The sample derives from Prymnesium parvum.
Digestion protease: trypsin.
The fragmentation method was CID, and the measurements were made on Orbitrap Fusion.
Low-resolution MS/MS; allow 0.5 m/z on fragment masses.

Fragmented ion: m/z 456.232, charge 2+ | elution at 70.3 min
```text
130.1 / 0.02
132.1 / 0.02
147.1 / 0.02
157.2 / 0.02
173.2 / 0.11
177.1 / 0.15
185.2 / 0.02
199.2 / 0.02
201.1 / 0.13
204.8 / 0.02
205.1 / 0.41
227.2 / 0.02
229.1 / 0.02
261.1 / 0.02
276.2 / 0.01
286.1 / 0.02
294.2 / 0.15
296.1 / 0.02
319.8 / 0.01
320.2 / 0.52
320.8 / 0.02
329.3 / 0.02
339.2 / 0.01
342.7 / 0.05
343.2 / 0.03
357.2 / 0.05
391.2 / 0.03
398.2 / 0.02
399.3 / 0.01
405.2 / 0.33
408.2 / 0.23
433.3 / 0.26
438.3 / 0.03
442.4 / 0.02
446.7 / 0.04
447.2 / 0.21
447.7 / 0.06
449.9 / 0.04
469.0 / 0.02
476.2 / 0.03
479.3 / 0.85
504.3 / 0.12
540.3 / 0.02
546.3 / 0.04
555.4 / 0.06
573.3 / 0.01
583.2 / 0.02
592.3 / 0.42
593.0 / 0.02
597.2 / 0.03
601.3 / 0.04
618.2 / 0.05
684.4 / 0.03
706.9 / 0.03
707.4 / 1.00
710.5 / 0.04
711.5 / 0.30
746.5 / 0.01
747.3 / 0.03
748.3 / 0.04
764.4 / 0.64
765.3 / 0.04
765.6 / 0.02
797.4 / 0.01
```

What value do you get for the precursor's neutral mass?
910.449 Da, i.e. (m/z − 1.00728) × 2.

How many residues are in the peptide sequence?
It has 8 residues.

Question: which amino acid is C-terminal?
That is lysine (K).

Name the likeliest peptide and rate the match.
FGDLANFK (confident, 99%)

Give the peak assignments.
| m/z | ion |
|---|---|
| 147.1 | y1 |
| 177.1 | a2 |
| 205.1 | b2 |
| 294.2 | y2 |
| 320.2 | b3 |
| 391.2 | y3-NH3 |
| 408.2 | y3 |
| 433.3 | b4 |
| 447.2 | p-H2O(2+) |
| 476.2 | a5 |
| 479.3 | y4 |
| 504.3 | b5 |
| 592.3 | y5 |
| 601.3 | b6-NH3 |
| 618.2 | b6 |
| 707.4 | y6 |
| 748.3 | b7-NH3 |
| 764.4 | y7 |

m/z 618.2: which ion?
The ion at m/z 618.2 is b6, corresponding to the first 6 residues (FGDLAN), charge 1+.

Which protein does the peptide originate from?
NADP-dependent oxidoreductase domain-containing protein (AB1Y20_016454, A0AB34IE80), residues 234 to 241.

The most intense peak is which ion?
The signal at m/z 707.4 is annotated y6: the last 6 residues (DLANFK), charge 1+.

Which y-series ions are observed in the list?
y1, y2, y3, y4, y5, y6 and y7.